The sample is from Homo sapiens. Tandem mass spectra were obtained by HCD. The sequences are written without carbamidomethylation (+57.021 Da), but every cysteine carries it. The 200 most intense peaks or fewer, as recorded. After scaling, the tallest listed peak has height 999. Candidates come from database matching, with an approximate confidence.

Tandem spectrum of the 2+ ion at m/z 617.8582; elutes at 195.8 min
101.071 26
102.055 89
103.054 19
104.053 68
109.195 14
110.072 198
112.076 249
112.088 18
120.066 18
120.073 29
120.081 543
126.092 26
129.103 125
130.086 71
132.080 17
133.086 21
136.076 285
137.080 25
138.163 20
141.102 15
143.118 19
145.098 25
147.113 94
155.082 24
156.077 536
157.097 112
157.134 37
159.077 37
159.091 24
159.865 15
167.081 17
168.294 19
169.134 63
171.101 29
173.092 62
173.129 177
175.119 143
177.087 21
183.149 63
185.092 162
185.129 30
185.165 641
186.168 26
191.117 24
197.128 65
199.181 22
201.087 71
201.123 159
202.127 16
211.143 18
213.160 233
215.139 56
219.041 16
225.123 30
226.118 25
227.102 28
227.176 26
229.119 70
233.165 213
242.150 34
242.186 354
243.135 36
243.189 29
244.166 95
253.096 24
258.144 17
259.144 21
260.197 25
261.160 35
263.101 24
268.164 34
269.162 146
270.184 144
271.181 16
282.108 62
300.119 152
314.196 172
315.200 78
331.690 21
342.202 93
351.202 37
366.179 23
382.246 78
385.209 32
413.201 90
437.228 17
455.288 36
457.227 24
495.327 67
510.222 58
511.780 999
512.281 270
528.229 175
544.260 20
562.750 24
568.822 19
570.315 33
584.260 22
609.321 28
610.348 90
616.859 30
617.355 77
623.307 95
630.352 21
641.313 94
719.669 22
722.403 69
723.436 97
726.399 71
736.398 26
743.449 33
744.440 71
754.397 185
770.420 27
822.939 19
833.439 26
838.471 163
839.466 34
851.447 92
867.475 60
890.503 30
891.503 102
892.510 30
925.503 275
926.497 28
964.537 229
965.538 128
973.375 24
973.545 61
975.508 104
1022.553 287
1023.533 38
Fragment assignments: 511.78 (y_9(2+)), 185.17 (a_2), 156.08 (y_1), 1022.55 (y_9), 925.50 (y_8), 512.28 (y_9(2+) 13C), 213.16 (b_2), 110.07 (imm. H), 528.23 (internal-PSDLD), 838.47 (y_7), 300.12 (internal-PSD), 269.16 (y_2), 723.44 (y_6), 641.31 (internal-PSDLDL), 342.20 (internal-LDL), 610.35 (y_5), 413.20 (internal-LPSD), 382.25 (y_3), 495.33 (y_4), 282.11 (internal-PSD-18), 455.29 (internal-LDLL), 186.17 (a_2 13C), 457.23 (internal-DLDL)
Proposed peptides:
  VLPSDLDLLLH, probability 99%
Mods: none | Elemental formula: C57H95N13O17 | Theoretical neutral mass: 1233.6969 Da | Precursor error: +4.0 ppm | Matched intensity: 41% | Protein: Protein THEM6 (THEM6, Q8WUY1) | Protein positions: 54-64 | Protein's organism: Homo sapiens | Observed mass: 1233.702 Da | Order not shown by the fragments: V1-L2